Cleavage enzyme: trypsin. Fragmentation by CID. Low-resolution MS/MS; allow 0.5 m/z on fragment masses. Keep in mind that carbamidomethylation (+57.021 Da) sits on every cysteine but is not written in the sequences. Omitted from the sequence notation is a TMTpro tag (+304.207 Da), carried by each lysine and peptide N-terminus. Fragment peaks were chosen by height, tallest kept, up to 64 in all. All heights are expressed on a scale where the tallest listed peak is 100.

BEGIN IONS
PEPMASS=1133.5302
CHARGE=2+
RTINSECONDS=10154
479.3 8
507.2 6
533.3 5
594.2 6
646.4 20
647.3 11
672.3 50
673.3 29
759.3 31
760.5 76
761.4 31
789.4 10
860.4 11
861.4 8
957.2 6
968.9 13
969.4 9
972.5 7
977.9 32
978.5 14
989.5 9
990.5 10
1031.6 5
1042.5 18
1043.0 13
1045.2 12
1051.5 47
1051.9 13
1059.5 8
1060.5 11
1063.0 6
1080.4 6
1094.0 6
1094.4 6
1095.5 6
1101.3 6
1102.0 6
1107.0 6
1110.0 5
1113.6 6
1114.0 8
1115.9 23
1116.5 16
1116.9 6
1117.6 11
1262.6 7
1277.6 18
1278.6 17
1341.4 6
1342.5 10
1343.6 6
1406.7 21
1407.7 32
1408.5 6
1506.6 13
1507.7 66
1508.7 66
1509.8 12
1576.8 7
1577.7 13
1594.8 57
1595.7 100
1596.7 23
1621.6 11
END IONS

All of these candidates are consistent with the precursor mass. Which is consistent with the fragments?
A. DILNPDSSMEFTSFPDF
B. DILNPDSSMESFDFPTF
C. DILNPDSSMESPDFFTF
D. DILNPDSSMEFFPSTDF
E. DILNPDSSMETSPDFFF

Option E, DILNPDSSMETSPDFFF.

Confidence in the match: confident, 99%
Annotated peaks: {"760.5": "b4", "1507.7": "b11", "1508.7": "b11 iso1", "1594.8": "b12", "672.3": "y5", "759.3": "y6", "761.4": "b4 iso1", "1406.7": "b10", "646.4": "b3", "1042.5": "b7-NH3", "1277.6": "b9", "1278.6": "b9 iso1", "1506.6": "y13", "1577.7": "b12-NH3", "860.4": "y7", "647.3": "b3 iso1", "989.5": "y8", "1059.5": "b7", "972.5": "b6", "1576.8": "b12-H2O", "533.3": "b2", "1031.6": "a7"}